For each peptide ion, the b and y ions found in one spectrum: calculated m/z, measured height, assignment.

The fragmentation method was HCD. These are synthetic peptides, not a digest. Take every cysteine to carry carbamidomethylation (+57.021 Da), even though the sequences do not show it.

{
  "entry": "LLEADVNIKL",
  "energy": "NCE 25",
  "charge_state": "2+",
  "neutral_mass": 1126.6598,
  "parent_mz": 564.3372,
  "peaks": [[132.102, 13, "y1"], [227.175, 52, "b2"], [260.197, 11, "y2"], [356.218, 16, "b3"], [373.281, 2, "y3"], [427.255, 3, "b4"], [451.253, 3, "y8²⁺"], [487.324, 6, "y4"], [498.790, 4, "b9²⁺"], [507.795, 10, "y9²⁺"], [542.282, 2, "b5"], [586.392, 6, "y5"], [641.350, 2, "b6"], [701.419, 11, "y6"], [755.393, 4, "b7"], [772.456, 32, "y7"], [868.477, 6, "b8"], [901.499, 100, "y8"], [1014.583, 12, "y9"]]
}

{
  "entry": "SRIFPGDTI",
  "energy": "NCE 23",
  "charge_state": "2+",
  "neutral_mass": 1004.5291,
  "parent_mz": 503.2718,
  "peaks": [[132.102, 53, "y1"], [233.150, 40, "y2"], [244.140, 4, "b2"], [301.176, 4, "b5²⁺"], [329.687, 2, "b6²⁺"], [348.177, 2, "y3"], [357.224, 5, "b3"], [387.201, 13, "b7²⁺"], [437.725, 74, "b8²⁺"], [502.251, 56, "y5"], [504.293, 95, "b4"], [601.346, 3, "b5"], [649.319, 4, "y6"], [658.367, 15, "b6"], [773.394, 86, "b7"], [874.442, 100, "b8"]]
}

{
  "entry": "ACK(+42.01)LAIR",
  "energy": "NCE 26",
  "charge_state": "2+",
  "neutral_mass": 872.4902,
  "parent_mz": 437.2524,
  "peaks": [[175.119, 13, "y1"], [232.075, 22, "b2"], [288.203, 10, "y2"], [321.719, 8, "y5²⁺"], [359.240, 33, "y3"], [401.734, 59, "y6²⁺"], [402.181, 19, "b3"], [472.324, 58, "y4"], [515.265, 4, "b4"], [586.302, 3, "b5"], [642.430, 100, "y5"], [802.460, 8, "y6"]]
}

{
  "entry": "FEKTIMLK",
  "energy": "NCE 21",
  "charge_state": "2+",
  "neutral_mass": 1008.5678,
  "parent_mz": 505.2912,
  "peaks": [[147.113, 47, "y1"], [260.197, 20, "y2"], [277.118, 59, "b2"], [367.236, 33, "y6²⁺"], [375.696, 2, "b6²⁺"], [391.237, 12, "y3"], [405.213, 7, "b3"], [431.757, 19, "y7²⁺"], [504.321, 10, "y4"], [605.369, 46, "y5"], [619.345, 7, "b5"], [733.464, 100, "y6"], [750.385, 18, "b6"], [863.470, 32, "b7"]]
}

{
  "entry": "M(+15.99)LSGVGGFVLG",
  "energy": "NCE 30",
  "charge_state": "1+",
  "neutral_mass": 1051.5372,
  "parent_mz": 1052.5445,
  "peaks": [[189.123, 5, "y2"], [261.127, 100, "b2"], [288.192, 5, "y3"], [348.159, 35, "b3"], [405.180, 51, "b4"], [435.260, 1, "y4"], [504.249, 70, "b5"], [549.303, 4, "y6"], [561.270, 20, "b6"], [618.292, 31, "b7"], [648.372, 3, "y7"], [705.393, 7, "y8"], [765.360, 63, "b8"], [792.425, 7, "y9"], [864.428, 36, "b9"], [977.512, 8, "b10"]]
}